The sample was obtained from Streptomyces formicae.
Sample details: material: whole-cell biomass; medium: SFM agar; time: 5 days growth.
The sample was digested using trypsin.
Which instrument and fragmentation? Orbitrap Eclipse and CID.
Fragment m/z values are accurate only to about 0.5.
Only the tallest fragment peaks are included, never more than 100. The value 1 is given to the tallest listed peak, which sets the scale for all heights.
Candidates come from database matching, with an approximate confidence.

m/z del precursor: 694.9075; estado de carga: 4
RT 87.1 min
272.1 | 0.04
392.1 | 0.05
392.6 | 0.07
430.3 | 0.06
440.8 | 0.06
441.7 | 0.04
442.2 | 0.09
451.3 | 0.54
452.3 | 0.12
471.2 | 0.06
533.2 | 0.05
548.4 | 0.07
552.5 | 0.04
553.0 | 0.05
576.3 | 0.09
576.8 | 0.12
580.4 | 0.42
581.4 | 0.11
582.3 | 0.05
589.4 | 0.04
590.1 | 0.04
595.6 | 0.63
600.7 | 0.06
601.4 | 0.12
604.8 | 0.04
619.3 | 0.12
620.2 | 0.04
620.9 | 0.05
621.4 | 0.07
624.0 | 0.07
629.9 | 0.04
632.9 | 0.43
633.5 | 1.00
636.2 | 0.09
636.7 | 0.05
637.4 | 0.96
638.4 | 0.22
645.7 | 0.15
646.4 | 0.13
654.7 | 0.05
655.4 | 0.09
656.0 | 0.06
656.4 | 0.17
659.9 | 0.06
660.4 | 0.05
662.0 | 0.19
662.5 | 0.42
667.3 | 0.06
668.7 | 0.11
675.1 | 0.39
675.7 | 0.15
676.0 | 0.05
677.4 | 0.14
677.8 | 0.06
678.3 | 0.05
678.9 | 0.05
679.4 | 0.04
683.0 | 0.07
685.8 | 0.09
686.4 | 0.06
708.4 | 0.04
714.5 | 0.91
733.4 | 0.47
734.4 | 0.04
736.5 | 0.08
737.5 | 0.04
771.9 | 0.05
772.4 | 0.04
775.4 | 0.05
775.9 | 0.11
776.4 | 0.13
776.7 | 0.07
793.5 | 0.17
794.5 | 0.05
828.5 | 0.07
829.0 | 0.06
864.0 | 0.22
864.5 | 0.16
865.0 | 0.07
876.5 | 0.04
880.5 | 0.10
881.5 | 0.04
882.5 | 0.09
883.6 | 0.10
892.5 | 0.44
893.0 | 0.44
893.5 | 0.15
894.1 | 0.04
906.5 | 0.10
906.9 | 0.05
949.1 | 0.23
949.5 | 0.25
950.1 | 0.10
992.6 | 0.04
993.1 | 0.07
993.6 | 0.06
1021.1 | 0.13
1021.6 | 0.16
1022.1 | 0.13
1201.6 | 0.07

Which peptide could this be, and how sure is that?
[TMTpro]-EIATLRPTAVADLAGISGVGEK[TMTpro] [99%]

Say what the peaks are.
451.3 -> y1, 580.4 -> y2, 637.4 -> y3, 736.5 -> y4, 793.5 -> y5, 880.5 -> y6, 993.6 -> y7, 675.1 -> y11++, 714.5 -> b11++, 828.5 -> b13++, 864.0 -> b14++, 892.5 -> b15++, 949.5 -> b16++, 992.6 -> b17++, 619.3 -> y3-H2O, 883.6 -> b15-H2O++, 452.3 -> y1 M+1, 581.4 -> y2 M+1, 620.2 -> y3-H2O M+1, 638.4 -> y3 M+1, 737.5 -> y4 M+1, 794.5 -> y5 M+1, 881.5 -> y6 M+1

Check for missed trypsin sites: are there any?
No site was missed.

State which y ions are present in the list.
y1, y2, y3, y4, y5, y6, y7 and y11.